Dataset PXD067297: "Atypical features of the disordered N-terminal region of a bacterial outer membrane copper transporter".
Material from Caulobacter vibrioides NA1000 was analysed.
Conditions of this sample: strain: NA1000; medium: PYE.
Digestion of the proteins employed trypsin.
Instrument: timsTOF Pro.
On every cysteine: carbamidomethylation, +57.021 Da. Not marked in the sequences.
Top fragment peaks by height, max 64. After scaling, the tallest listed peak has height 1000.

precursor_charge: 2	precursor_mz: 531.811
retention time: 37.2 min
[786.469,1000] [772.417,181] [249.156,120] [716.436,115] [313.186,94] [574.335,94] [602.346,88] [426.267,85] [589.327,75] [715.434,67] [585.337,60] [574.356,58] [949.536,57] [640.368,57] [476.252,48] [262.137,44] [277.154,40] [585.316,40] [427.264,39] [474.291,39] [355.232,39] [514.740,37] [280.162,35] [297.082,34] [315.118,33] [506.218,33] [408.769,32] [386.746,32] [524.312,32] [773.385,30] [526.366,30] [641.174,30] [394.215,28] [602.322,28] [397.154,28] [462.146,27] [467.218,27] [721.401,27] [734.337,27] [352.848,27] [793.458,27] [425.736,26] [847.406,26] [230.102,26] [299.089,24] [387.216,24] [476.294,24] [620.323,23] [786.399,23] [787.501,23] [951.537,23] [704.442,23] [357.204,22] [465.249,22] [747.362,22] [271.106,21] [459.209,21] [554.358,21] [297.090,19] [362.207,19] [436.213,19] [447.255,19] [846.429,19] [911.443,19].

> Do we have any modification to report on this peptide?
Modifications to report: none.

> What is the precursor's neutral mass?
Using (m/z − 1.00728) × 2, the mass is 1061.607 Da.

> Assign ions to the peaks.
249.156 a2 | 262.137 y2 | 277.154 b2 | 313.186 int ALQ | 355.232 int LQI | 426.267 int ALQI | 474.291 y4 | 476.252 int YALQ | 585.316 y5-17 | 589.327 b5 | 602.346 y5 | 715.434 y6 | 786.469 y7 | 949.536 y8

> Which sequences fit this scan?
LYALQIVDK
Confidence: 99%

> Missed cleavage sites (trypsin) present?
Count: 0.

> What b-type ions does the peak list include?
b2 and b5.

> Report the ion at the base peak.
What appears at m/z 786.469 is y7, namely the last 7 residues (ALQIVDK), charge 1+.